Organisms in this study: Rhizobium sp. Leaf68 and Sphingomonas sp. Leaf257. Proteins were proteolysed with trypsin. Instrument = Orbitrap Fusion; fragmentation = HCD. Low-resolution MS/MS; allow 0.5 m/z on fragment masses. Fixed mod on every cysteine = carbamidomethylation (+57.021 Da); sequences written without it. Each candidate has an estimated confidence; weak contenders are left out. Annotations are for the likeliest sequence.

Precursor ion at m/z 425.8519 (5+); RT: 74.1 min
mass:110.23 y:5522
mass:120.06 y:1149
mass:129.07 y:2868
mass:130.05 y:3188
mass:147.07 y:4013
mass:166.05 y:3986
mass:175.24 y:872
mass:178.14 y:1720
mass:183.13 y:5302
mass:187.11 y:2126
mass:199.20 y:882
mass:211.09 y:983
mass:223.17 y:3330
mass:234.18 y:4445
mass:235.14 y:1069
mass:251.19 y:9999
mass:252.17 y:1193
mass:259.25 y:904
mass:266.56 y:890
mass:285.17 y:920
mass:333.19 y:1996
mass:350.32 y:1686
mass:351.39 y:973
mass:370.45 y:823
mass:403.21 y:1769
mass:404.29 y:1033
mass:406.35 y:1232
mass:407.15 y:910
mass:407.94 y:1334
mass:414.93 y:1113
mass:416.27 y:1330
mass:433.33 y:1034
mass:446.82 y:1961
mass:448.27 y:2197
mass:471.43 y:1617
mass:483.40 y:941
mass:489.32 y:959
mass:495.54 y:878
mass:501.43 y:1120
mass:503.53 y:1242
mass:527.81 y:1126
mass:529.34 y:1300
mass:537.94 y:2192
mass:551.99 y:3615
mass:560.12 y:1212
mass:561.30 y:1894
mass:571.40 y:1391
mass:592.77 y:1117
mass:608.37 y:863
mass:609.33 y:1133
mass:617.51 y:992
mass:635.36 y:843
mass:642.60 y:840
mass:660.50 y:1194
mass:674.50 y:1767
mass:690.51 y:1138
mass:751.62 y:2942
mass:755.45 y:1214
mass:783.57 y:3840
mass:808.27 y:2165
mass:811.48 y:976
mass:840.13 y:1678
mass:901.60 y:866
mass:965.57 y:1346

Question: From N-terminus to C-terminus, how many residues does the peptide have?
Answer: The peptide has 19 residues.

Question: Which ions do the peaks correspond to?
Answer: 147.07 (y1 +K), 333.19 (y3 +SV), 448.27 (y4 +D), 561.30 (y5 +I), 674.50 (y6 +L), 811.48 (y7 +H), 406.35 (y7^2+), 783.57 (y14^2+), 840.13 (y15^2+ +I), 350.32 (b3 +VLH), 471.43 (b9^2+), 129.07 (y1-H2O), 130.05 (y1-NH3), 110.23 (imm(H))

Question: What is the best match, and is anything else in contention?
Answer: VLHPIAGRPM(+15.99)LLHLIDSVK [confident]

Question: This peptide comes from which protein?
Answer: Bifunctional protein GlmU (glmU, A0A7Y7QUD4, Sphingomonas sanguinis), residues 25 to 43 (not unique: other genes encoding it, 1).

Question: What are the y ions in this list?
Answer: y1, y3, y4, y5, y6, y7, y14 and y15.

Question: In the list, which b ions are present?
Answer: b3 and b9.

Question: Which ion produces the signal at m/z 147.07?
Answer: The peak at m/z 147.07 comes from y1, that is, the last residue (K), charge 1+.